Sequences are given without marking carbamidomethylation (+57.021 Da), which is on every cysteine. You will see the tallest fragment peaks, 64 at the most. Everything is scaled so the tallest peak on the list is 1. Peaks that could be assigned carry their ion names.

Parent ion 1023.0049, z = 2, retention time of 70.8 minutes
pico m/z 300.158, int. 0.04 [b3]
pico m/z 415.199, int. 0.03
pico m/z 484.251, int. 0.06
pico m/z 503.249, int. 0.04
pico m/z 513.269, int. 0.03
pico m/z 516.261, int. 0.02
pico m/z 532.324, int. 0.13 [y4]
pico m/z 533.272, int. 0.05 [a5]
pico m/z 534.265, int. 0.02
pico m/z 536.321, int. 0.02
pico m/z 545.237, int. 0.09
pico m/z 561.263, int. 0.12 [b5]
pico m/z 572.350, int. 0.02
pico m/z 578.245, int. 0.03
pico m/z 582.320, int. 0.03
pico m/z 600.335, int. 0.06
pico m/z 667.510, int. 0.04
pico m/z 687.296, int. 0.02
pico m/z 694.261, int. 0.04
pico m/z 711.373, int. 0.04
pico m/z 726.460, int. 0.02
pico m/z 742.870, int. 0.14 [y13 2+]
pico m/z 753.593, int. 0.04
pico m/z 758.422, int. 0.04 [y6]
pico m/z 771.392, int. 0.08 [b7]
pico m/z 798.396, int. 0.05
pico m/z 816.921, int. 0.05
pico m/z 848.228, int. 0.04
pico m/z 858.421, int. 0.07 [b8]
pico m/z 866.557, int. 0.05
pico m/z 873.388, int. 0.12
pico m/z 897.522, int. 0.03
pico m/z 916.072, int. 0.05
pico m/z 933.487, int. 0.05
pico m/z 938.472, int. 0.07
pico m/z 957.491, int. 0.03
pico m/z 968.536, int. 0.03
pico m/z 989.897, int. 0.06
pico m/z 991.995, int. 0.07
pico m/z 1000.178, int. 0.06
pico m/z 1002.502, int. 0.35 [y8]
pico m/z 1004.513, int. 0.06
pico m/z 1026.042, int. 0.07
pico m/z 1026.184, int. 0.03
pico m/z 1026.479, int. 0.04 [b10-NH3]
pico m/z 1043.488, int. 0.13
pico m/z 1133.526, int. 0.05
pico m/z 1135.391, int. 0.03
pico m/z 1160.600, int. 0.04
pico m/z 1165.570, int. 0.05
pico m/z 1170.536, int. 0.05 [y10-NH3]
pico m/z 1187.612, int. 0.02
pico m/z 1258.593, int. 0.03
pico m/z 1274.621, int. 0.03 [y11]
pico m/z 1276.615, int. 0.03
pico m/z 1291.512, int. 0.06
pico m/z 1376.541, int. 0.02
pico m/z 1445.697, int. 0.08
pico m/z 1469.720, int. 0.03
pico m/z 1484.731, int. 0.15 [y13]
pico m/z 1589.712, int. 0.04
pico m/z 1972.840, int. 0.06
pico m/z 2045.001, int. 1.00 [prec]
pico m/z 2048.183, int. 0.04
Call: AVENFPISGQPM[Oxidation]PEPFIR (prob. 0.90)
Calculated monoisotopic mass: 2044.0088 Da; Share of listed intensity explained: 50%; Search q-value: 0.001; Neutral mass: 2043.995 Da

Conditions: Digestion: trypsin. Data were collected on timsTOF Pro.